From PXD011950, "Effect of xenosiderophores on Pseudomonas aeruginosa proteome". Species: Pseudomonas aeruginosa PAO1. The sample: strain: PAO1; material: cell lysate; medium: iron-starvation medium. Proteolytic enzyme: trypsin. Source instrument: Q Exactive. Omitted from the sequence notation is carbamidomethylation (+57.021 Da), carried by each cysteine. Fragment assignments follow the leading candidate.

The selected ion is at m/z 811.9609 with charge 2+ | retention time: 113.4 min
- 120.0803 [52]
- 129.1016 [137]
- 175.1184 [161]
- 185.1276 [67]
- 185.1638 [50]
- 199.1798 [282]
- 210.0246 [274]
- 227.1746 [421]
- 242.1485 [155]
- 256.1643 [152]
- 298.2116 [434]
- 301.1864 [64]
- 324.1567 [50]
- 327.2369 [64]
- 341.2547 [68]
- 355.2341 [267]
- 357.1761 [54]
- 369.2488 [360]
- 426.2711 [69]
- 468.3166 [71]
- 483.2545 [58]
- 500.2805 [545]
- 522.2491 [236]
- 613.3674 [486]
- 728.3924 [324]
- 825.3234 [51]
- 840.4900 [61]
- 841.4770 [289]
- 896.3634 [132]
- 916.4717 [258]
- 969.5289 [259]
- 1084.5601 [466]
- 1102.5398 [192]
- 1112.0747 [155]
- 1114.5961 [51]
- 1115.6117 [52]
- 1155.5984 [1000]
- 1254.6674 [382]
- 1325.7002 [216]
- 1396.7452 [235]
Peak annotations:
mz,ion
175.1184,y1 +R
500.2805,y4 +PVE
613.3674,y5 +L
728.3924,y6 +D
841.4770,y7 +L
969.5289,y8 +Q
1084.5601,y9 +D
1155.5984,y10 +A
1254.6674,y11 +V
1325.7002,y12 +A
1396.7452,y13 +A
227.1746,b2 +IL
298.2116,b3 +A
369.2488,b4 +A
468.3166,b5 +V
483.2545,y4-NH3
199.1798,a2
341.2547,a4
185.1276,internal LA
242.1485,internal QL
256.1643,internal LAA
355.2341,internal LAAV
357.1761,internal DQL
Rank 1: ILAAVADQLDLPVER (0.99)
Modified residues: none | Elemental formula: C72H123N19O23 | Calculated mass: 1621.9039 Da | Error: +2.0 ppm | Taxon: Pseudomonas aeruginosa | Measured neutral mass: 1621.907 Da